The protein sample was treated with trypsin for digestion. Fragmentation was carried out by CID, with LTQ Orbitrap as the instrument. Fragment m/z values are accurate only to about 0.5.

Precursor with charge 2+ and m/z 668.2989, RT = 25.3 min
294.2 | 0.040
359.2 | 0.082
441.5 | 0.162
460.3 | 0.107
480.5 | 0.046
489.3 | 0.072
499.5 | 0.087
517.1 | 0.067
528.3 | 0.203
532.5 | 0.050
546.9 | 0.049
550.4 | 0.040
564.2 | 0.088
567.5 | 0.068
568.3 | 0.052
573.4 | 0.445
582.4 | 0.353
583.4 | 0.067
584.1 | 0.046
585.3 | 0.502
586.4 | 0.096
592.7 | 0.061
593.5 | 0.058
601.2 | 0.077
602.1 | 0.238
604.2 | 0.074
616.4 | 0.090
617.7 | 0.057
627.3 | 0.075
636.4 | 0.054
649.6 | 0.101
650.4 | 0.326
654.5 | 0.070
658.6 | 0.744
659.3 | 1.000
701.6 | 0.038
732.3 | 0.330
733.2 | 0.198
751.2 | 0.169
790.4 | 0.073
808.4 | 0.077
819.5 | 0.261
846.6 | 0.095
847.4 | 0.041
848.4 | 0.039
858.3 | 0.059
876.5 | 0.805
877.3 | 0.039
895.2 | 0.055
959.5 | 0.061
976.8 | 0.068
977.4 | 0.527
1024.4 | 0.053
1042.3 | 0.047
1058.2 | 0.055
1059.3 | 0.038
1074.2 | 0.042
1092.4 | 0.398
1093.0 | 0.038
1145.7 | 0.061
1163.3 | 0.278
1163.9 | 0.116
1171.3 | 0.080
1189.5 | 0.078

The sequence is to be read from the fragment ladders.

The 2+ precursor ion, m/z 668.2989, has neutral mass 1334.583 Da.

y ladder, starting at 19.018 for water plus a proton, read from the C-terminus:
y2 294.2: +275.2 = a gap consistent with C(+57.02) + D, or F + K/Q, or K/Q + M(+15.99)
y3 441.5: +147.3 = maybe F, or M(+15.99)
y4 528.3: +86.8 = S
y5 585.3: +57.0 = G
y6 732.3: +147.0 = F
y7 819.5: +87.2 = S
y8 876.5: +57.0 = G
y9 977.4: +100.9 = T
y10 1092.4: +115.0 = D
y11 1163.3: +70.9 = A
Last y ion to whole peptide (MH+): 172.3 = a gap consistent with A + T, or D + G

b series from the N-terminal end, starting value H+ (1.007):
b? 359.2: +358.2 = a stretch that the mass alone does not identify
b? 460.3: +101.1 = T
b? 517.1: +56.8 = G
b? 604.2: +87.1 = S
b? 751.2: +147.0 = F
b? 808.4: +57.2 = G
b? 1042.3: +233.9 = a gap consistent with A + Y, or F + S, or H + P, or M(+15.99) + S
b? 1189.5: +147.2 = F
Taking water and the last b ion from MH+ leaves 128.1 = K/Q

Combined: [gap 172.3]ADTGSFGS[gap 147.3]F(K/Q). These steps give only the mass of each gap.

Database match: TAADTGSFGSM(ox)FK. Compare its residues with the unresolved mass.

172.3: TA, 172.085 by calculation
147.3: M(ox), 147.035 by calculation
The whole peptide comes to 1334.581 Da, against 1334.583 measured.

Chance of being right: 99%
Peak assignments: 659.3 is precursor-H2O++ | 876.5 is y8 | 977.4 is y9 | 585.3 is y5 | 1092.4 is y10 | 582.4 is y11++ | 732.3 is y6 | 1163.3 is y11 | 819.5 is y7 | 528.3 is y4 | 733.2 is y6 isotope | 751.2 is b8 | 441.5 is y3 | 460.3 is b5 | 586.4 is y5 isotope | 499.5 is b6-H2O | 359.2 is b4 | 1189.5 is b12 | 808.4 is b9 | 604.2 is b7 | 790.4 is b9-H2O | 517.1 is b6 | 959.5 is y9-H2O | 1145.7 is y11-H2O | 858.3 is y8-H2O | 1024.4 is b11-H2O | 546.9 is y10++ | 1042.3 is b11 | 294.2 is y2